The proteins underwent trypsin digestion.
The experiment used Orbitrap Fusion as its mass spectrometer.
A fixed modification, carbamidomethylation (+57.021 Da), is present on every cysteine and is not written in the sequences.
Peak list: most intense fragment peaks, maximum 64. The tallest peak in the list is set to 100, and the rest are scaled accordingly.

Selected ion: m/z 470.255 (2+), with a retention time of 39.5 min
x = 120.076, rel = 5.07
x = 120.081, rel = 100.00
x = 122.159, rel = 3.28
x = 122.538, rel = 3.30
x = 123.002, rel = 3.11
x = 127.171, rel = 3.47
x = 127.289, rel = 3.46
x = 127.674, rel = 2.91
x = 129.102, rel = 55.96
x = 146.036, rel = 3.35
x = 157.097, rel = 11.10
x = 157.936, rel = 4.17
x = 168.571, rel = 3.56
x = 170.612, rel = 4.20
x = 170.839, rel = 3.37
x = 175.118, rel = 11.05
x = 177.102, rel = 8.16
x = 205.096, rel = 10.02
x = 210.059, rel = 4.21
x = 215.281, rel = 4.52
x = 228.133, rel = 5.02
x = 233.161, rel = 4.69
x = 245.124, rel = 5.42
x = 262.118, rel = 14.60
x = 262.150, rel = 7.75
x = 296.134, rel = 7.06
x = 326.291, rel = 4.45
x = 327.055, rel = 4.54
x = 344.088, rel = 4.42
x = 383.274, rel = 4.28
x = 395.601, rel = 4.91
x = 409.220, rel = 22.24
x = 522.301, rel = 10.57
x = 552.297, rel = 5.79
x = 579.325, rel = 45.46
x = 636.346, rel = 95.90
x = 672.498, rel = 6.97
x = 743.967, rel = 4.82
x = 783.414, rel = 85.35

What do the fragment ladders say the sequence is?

Precursor at m/z 470.255 and 2+, hence neutral mass 938.495 Da.

y-ion series, C-terminus onward, starting at 19.018 (water plus a proton):
y1 175.118: +156.100 = R
y2 262.150: +87.032 = S
y3 409.220: +147.070 = F
y4 522.301: +113.081 = L/I
y5 579.325: +57.024 = G
y6 636.346: +57.021 = G
y7 783.414: +147.068 = F
From the final y ion to the whole peptide (MH+): 156.09 = a gap consistent with R, or G + V

Partial sequence: (156.09 Da)FGGLFSR. L = Leu or Ile.

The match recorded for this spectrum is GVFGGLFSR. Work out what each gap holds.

156.09 = GV (calculated 156.090)
Total: 938.497 Da calculated, 938.495 Da from the precursor.

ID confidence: secure, 99%
Peaks accounted for: imm. F = 120.081 | a2 = 129.102 | b2 = 157.097 | y1 = 175.118 | int. FG-CO = 177.102 | int. FG = 205.096 | int. GGL = 228.133 | y2-NH3 = 245.124 | int. FGG = 262.118 | y2 = 262.150 | y3 = 409.220 | y4 = 522.301 | y5 = 579.325 | y6 = 636.346 | y7 = 783.414